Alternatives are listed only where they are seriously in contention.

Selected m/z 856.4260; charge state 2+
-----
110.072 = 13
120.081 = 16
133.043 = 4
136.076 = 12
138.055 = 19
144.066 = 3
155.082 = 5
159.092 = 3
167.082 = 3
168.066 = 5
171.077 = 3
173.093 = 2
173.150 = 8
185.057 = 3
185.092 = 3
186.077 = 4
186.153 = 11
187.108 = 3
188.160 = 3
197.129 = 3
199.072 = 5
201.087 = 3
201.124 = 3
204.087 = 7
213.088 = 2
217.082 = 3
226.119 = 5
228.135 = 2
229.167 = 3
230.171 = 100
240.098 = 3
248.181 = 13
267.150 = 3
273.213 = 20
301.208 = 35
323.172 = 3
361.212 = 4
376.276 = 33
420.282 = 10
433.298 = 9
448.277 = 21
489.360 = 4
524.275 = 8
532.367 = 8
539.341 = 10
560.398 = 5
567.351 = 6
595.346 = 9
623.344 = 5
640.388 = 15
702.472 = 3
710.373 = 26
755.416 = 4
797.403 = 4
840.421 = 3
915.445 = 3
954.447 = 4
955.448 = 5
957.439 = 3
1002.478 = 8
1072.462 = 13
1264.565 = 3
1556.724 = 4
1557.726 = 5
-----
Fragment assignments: y1+ +K[TMT6plex] (376.276); y2+ +Y (539.341); y3+ +T (640.388); y4+ +D (755.416); y5+ +C[Carbamidomethyl] (915.445); y6+ +S (1002.478); y8+ +FN[Deamidated] (1264.565); b1+ +[TMT6plex]-A (301.208); b2+ +F (448.277); b3+ +F (595.346); b4+ +N[Deamidated] (710.373); b5+ +S (797.403); b6+ +C[Carbamidomethyl] (957.439); b7+ +D (1072.462); a1+ (273.213); a2+ (420.282); a3+ (567.351); internal DT-H2O (199.072); internal DT (217.082); immonium F (120.081); immonium C(cam) (133.043); immonium Y (136.076); tag ion (230.171)
Plausible peptides:
  [TMT6plex]-AFFN[Deamidated]SC[Carbamidomethyl]DTYK[TMT6plex]	99%
Elemental formula: C72[13C]8H116N14[15N]2O23S; Precursor error: +2.7 ppm; From protein: Testican-3 (Spock3, Q8BKV0); Residues: 287-296; Species: Mus musculus; Precursor neutral mass: 1710.837 Da; Order not shown by the fragments: none

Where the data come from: The material is from Mus musculus. Sample details: strain: C57BL/6J; material: pancreatic islets.